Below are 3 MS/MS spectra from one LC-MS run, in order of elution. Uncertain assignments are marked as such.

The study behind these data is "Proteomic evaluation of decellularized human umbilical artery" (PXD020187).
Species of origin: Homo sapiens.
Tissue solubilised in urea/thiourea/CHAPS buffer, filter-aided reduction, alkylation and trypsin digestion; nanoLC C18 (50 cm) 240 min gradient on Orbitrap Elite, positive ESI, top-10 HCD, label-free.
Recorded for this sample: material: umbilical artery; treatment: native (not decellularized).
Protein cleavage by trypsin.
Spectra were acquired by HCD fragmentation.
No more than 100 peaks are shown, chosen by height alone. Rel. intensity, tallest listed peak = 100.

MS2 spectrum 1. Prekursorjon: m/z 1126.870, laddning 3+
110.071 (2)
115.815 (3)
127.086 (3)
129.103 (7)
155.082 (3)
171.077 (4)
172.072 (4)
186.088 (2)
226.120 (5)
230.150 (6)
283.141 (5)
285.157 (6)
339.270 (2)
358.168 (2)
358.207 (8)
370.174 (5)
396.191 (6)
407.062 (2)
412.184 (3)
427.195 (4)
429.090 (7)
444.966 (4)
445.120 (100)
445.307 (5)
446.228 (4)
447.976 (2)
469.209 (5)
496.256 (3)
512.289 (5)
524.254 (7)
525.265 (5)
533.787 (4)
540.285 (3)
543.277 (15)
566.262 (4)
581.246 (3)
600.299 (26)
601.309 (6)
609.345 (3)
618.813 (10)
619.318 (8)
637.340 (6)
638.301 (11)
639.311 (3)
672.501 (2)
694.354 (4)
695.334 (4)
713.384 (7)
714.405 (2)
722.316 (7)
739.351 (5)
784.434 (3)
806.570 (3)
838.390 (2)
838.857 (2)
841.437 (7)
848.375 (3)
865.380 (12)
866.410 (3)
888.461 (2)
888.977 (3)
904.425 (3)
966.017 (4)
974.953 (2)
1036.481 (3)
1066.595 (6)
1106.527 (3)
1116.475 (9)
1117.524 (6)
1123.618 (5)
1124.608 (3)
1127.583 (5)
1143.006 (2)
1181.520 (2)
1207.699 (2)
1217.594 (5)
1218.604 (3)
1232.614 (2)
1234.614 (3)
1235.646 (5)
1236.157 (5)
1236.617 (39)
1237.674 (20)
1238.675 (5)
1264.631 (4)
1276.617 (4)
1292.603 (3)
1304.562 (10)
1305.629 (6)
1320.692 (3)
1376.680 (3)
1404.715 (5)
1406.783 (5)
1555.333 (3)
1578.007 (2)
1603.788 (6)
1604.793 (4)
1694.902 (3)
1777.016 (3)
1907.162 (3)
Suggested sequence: GNVGPQGEP(+15.99)GPP(+15.99)GQQGNP(+15.99)GAQGLP(+15.99)GPQGAIGPP(+15.99)GEK
Posterior probability: 30%
Labelled peaks: y4 = 446.23; y5 = 543.28; y6 = 600.30; y7 = 713.38; y8 = 784.43; y9 = 841.44; y11 2+ = 533.79; y13 = 1236.62; y13 2+ = 618.81; y19 2+ = 888.46; b2 = 172.07; b8 = 739.35; b14 = 1304.56; y1-H2O = 129.10; y5-H2O = 525.27; y12-NH3 = 1106.53; b8-NH3 = 722.32; internal GPQ = 283.14; internal P(+15.99)GAQ = 370.17; internal PP(+15.99)GQ = 396.19; internal PQGE = 412.18; internal P(+15.99)GQQ = 427.20; y13 2+ isotope = 619.32

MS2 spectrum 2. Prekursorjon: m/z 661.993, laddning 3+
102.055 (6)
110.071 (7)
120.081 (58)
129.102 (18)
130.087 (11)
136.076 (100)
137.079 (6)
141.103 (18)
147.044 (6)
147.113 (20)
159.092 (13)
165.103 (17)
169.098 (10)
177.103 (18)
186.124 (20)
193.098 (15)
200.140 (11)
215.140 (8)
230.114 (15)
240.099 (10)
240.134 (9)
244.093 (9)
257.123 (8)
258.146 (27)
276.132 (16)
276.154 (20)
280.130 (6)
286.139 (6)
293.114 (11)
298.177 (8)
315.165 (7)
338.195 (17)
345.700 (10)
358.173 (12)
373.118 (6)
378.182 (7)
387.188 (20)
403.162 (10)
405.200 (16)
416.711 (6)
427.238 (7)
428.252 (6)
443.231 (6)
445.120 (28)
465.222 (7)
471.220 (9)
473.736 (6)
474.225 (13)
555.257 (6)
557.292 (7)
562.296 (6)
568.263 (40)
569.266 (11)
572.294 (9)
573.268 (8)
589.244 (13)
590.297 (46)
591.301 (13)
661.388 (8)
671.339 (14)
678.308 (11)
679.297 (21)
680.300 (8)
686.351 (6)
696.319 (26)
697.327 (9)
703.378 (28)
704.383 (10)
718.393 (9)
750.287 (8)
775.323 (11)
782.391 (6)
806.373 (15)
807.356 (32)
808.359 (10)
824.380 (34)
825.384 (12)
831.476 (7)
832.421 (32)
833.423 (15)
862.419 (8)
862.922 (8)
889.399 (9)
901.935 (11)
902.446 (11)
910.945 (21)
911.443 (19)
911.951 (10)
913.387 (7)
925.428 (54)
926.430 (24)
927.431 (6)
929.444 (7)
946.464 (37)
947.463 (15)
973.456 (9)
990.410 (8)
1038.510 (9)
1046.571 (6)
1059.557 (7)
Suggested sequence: FQK(+57.02)EIENLTQQYEEK
Posterior probability: 60%
Other candidates: (+57.02)-FQKEIENLTQQYEEK (prob. 10%)
The site of the modification is ambiguous.
Labelled peaks (top candidate): y1 = 147.11; y2 = 276.15; y3 = 405.20; y4 = 568.26; y5 = 696.32; y6 = 824.38; y7 = 925.43; y8 = 1038.51; b2 = 276.13; b4 = 590.30; b5 = 703.38; b6 = 832.42; b6 2+ = 416.71; b7 = 946.46; b7 2+ = 473.74; b8 = 1059.56; y1-H2O = 129.10; y1-NH3 = 130.09; y2-H2O = 258.15; y3-H2O = 387.19; y5-H2O = 678.31; y5-NH3 = 679.30; y6-H2O = 806.37; y6-NH3 = 807.36; b4-NH3 = 573.27; b5-NH3 = 686.35; b7-NH3 = 929.44; b7-NH3 2+ = 465.22; a4 = 562.30; internal LT = 215.14; internal TQ = 230.11; internal EN = 244.09; internal QQ = 257.12; internal YE = 293.11; internal K(+57.02)E = 315.17; internal TQQ = 358.17; internal K(+57.02)EI = 428.25; internal K(+57.02)EIE = 557.29; immonium E = 102.06; immonium F = 120.08; immonium Y = 136.08; immonium Y isotope = 137.08; y4 isotope = 569.27; b4 isotope = 591.30; y5-NH3 isotope = 680.30; y5 isotope = 697.33; b5 isotope = 704.38; y6-NH3 isotope = 808.36; y6 isotope = 825.38; b6 isotope = 833.42; y7 isotope = 926.43; y7 2nd isotope = 927.43; b7 isotope = 947.46

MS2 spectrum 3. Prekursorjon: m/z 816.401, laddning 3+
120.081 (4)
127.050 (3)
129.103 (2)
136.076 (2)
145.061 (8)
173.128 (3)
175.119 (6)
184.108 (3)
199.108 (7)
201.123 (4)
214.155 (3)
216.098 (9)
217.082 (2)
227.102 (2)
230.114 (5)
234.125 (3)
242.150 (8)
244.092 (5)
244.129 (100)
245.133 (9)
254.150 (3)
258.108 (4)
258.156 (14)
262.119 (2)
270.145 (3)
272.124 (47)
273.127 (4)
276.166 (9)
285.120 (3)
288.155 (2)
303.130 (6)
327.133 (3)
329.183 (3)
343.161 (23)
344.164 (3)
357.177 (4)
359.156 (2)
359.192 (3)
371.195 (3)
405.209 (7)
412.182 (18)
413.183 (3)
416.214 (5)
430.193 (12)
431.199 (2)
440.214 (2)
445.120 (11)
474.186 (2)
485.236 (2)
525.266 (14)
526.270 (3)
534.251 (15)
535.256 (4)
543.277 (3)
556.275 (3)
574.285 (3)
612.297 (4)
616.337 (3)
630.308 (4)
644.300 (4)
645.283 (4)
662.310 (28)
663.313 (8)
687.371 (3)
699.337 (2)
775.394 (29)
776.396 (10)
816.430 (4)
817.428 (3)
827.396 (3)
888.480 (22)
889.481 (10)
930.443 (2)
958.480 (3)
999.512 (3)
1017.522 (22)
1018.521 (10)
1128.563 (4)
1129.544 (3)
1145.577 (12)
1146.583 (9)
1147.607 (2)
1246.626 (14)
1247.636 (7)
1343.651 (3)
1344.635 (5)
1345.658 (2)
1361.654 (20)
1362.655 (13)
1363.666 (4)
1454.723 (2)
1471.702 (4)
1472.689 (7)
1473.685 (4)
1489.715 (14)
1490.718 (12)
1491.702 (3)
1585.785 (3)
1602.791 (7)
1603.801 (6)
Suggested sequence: (+57.02)-DVASLSSQLQDTQELLQEETR
Posterior probability: 85%
Modifications: carbamidomethylation on the N-terminus
Calculated monoisotopic mass: 2446.1823 Da
Species: Homo sapiens
Labelled peaks: y1 = 175.12; y2 = 276.17; y3 = 405.21; y4 = 534.25; y5 = 662.31; y6 = 775.39; y7 = 888.48; y8 = 1017.52; y9 = 1145.58; y10 = 1246.63; y11 = 1361.65; y12 = 1489.72; y13 = 1602.79; b2 = 272.12; b3 = 343.16; b4 = 430.19; b5 = 543.28; b6 = 630.31; b9 = 958.48; y2-H2O = 258.16; y5-H2O = 644.30; y5-NH3 = 645.28; y8-H2O = 999.51; y11-H2O = 1343.65; y11-NH3 = 1344.64; y12-H2O = 1471.70; y12-NH3 = 1472.69; b4-H2O = 412.18; b5-H2O = 525.27; b6-H2O = 612.30; b7-H2O = 699.34; b8-H2O = 827.40; a1 = 145.06; a2 = 244.13; internal SL-CO = 173.13; internal SL = 201.12; internal QL-CO = 214.16; internal SQ = 216.10; internal DT = 217.08; internal TQ = 230.11; internal QL = 242.15; internal QD = 244.09; internal QE = 258.11; internal SLS-H2O = 270.15; internal SSQ-H2O = 285.12; internal SLS = 288.16; internal SSQ = 303.13; internal SQL = 329.18; internal LQD = 357.18; internal TQE = 359.16; internal ASLS = 359.19; internal QEL = 371.20; internal LSSQ = 416.21; internal DTQE = 474.19; internal QLQD = 485.24; a2 isotope = 245.13; b2 isotope = 273.13; b3 isotope = 344.16; b4-H2O isotope = 413.18; b4 isotope = 431.20; b5-H2O isotope = 526.27; y4 isotope = 535.26; y5 isotope = 663.31; y6 isotope = 776.40; y7 isotope = 889.48; y8 isotope = 1018.52; y9 isotope = 1146.58; y10 isotope = 1247.64; y11 isotope = 1362.66; y11 2nd isotope = 1363.67; y12-NH3 isotope = 1473.69; y12 isotope = 1490.72; y13 isotope = 1603.80